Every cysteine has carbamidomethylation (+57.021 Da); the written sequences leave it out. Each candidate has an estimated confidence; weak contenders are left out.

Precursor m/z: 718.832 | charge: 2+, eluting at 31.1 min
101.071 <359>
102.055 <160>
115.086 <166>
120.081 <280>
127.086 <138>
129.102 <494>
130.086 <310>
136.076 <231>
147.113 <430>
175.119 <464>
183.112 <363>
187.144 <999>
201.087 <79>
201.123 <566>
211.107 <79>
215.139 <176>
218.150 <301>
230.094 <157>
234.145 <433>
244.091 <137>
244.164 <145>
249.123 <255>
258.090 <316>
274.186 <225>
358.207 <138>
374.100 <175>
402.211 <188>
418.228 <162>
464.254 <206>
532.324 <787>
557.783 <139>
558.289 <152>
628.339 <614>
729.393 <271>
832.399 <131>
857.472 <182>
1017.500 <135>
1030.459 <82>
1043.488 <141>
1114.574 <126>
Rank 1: TLQDM[Oxidation]ADEVAEAK
ID confidence: probable, 90%
Bond coverage: 5 of 12 | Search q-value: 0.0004 | Protein: CHORD domain-containing protein (PTTT1_LOCUS38897, A0A8J9TTU7) | Organism: Phaeodactylum tricornutum | Observed mass: 1435.649 Da | Order taken from the database: T1-L2, Q3-M5, A6-V9, A10-E11
Marked peaks: 101.071 -> Q immonium, 102.055 -> E immonium, 129.102 -> y1-H2O, 130.086 -> y1-NH3, 147.113 -> y1, 187.144 -> a2, 201.123 -> y2-NH3, 215.139 -> b2, 218.150 -> y2, 418.228 -> y4, 832.399 -> y8

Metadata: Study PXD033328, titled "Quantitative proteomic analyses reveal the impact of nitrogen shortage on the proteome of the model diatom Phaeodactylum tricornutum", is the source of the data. Sample: Phaeodactylum tricornutum. Experimental condition: strain: Pt1 CCMP2561; material: cells; time: 7 days. Cleaved with trypsin. Instrument and fragmentation method: Q Exactive HF, HCD.